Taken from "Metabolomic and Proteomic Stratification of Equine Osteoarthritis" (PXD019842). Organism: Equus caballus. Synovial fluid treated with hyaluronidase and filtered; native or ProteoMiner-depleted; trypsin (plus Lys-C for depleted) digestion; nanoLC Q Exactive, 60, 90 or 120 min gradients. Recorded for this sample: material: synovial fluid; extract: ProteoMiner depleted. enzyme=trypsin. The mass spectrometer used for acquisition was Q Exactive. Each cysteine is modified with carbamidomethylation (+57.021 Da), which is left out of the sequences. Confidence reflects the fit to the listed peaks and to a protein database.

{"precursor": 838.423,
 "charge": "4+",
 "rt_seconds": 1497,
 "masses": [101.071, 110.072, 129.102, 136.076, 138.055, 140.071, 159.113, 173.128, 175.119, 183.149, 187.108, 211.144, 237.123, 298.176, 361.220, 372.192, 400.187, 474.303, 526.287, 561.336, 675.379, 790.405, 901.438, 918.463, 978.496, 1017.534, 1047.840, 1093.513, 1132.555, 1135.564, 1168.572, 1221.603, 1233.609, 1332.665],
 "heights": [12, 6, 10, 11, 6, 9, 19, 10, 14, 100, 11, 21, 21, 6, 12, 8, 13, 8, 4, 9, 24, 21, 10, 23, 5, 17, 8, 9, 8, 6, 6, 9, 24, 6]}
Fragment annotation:
imm. Q: 101.071
imm. Y: 136.076
int SV-CO: 159.113
y1+: 175.119
a2+: 183.149
int SV: 187.108
b2+: 211.144
b3+: 298.176
y3+: 361.220
y4+: 474.303
b5+: 526.287
y5+: 561.336
y6+: 675.379
y7+: 790.405
y8-NH3+: 901.438
y8+: 918.463
y9+: 1017.534
y10+: 1132.555
y11+: 1233.609
y12+: 1332.665
Putative peptide: PISIDYRTEIDKPSQM[Oxidation]QVTDVQDNSISVR (55%); else PISIDYRTEIDKP[Oxidation]SQMQVTDVQDNSISVR (40%)
Too few site-determining ions to place the modification firmly.
Protein: Fibronectin (FN1, Q28377); Organism: Equus caballus; Observed mass: 3349.663 Da